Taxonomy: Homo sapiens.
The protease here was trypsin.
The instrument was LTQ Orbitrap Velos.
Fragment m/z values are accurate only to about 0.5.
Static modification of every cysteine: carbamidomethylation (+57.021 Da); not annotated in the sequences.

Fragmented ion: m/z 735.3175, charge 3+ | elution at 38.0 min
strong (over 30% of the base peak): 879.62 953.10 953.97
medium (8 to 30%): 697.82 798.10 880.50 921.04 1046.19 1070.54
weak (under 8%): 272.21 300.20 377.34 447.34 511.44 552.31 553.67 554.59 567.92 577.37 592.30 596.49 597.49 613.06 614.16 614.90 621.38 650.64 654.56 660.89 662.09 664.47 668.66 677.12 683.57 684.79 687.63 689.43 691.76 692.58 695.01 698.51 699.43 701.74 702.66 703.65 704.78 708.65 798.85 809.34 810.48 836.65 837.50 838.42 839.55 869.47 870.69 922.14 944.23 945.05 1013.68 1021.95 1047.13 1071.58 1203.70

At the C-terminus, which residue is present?
Lysine, K.

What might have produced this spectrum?
IWM[+15.9949]YNCHIGGSFSEETEK
ID confidence: 99%

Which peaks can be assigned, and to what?
272.21 [a2], 300.20 [b2], 377.34 [y3], 447.34 [b3], 596.49 [b9^2], 660.89 [y12^2], 697.82 [y17^3], 798.10 [y14^2], 869.47 [y7], 879.62 [y15^2], 953.10 [y16^2], 1046.19 [y17^2], 1070.54 [y10], 1071.58 [y10 13C]

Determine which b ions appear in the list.
b2, b3 and b9.

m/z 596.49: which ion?
m/z 596.49 is identified as b9^2, representing the first 9 residues (IWMYNCHIG), charge 2+.

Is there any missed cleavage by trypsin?
Count: 0.